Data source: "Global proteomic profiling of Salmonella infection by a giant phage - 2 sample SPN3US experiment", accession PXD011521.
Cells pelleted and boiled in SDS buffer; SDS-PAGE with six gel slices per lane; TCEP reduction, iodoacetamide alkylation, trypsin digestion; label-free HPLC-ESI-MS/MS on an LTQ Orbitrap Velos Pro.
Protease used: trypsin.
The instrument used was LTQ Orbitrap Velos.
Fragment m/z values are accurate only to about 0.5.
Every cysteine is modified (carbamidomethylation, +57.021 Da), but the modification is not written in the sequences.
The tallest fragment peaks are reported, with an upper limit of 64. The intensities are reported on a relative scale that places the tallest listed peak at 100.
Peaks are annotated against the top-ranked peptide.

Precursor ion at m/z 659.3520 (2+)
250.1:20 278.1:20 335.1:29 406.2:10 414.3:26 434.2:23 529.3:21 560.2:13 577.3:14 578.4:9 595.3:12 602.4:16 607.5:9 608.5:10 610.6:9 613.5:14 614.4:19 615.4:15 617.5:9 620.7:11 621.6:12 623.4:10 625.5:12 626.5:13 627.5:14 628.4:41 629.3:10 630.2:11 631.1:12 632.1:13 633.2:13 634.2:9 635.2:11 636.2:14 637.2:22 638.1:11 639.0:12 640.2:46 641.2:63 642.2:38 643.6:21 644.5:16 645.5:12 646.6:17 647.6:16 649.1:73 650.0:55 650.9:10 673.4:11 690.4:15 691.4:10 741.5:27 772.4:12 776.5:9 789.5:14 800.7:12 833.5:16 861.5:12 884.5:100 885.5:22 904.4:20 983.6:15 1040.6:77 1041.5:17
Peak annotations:
414.3	y4
529.3	y5 +D
884.5	y8 +EII
983.6	y9 +V
1040.6	y10 +G
602.4	y11^2+ +Y
278.1	b2 +NY
335.1	b3 +G
434.2	b4 +V
789.5	b7 +EII
904.4	b8 +D
772.4	b7-17
250.1	a2
406.2	a4
885.5	y8 isotope
1041.5	y10 isotope
Likeliest peptide: NYGVEIIDGPLK 99%
PTMs: none; Precursor error: -6.2 ppm; Cleavages seen: 6 of 11; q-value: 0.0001; Measured neutral mass: 1316.689 Da; Order not fixed by the main ion series: E5-I7, G9-K12